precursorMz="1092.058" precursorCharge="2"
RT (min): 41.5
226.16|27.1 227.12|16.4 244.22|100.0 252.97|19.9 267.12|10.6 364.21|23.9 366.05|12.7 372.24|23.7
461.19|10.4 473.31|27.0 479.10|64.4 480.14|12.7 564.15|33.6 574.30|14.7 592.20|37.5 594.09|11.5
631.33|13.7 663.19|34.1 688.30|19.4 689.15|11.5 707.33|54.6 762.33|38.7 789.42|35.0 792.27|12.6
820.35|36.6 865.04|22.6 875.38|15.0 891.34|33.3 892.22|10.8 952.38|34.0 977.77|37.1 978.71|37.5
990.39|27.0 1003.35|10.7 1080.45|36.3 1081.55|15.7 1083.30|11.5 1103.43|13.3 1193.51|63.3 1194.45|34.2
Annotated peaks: 226.16 = y2-H2O, 244.22 = y2, 372.24 = y4, 473.31 = y5, 574.30 = y6, 592.20 = b5, 631.33 = y7, 688.30 = y8, 707.33 = b6, 789.42 = y9, 792.27 = a7, 820.35 = b7, 865.04 = y17 2+, 891.34 = b8, 892.22 = b8 isotope, 952.38 = y10, 990.39 = b9, 1080.45 = y11, 1081.55 = y11 isotope, 1083.30 = p-H2O 2+, 1103.43 = b10, 1193.51 = y12, 1194.45 = y12 isotope
Proposed sequence: IDPEHDIAVLQYTGGTTGAPK
Match probability: 99%
Modified residues: none | Elemental formula: C96H151N25O33 | Calculated monoisotopic mass: 2182.0906 Da | Bond coverage: 15 of 20 | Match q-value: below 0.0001 | Protein match: Long-chain-fatty-acid--CoA ligase (lcfA, P94547) | Protein positions: 202-222

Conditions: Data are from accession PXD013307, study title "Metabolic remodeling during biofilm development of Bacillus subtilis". The origin of the sample is Bacillus subtilis subsp. subtilis NCIB 3610 = ATCC 6051 = DSM 10. Sample conditions: strain: NCIB 3610; material: pellicle biofilm cells; time: 28 h. Protease for the digest: trypsin. Peptide fragmentation: HCD. Fragment masses are of low resolution, good to about 0.5 m/z.